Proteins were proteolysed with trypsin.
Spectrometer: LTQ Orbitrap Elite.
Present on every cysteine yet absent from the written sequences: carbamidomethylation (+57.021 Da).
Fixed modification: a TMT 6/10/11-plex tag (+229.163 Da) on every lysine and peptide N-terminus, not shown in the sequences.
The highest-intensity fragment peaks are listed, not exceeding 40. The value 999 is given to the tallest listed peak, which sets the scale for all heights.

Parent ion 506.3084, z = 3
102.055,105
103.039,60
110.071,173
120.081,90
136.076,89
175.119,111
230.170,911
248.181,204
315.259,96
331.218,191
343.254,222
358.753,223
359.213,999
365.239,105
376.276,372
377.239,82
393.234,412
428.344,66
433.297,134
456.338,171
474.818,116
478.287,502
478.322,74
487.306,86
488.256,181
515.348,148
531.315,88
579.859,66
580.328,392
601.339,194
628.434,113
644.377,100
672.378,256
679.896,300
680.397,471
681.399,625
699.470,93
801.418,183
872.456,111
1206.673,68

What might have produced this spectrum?
EELAEALRK - firm

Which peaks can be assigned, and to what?
E immonium	102.06
tag ion	230.17
a1	331.22
y4^2	358.75
b1	359.21
y1	376.28
b2	488.26
y2-NH3	515.35
y8^2	579.86
b3	601.34
y3-NH3	628.43
a4	644.38
b4	672.38
y4-NH3	699.47
b5	801.42
b6	872.46

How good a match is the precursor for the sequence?
By calculation the m/z is 506.3082, which means an error of +0.5 ppm.

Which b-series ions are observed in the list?
b1, b2, b3, b4, b5 and b6.

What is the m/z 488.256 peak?
The signal at m/z 488.256 corresponds to b2, namely the first 2 residues (EE), charge 1+.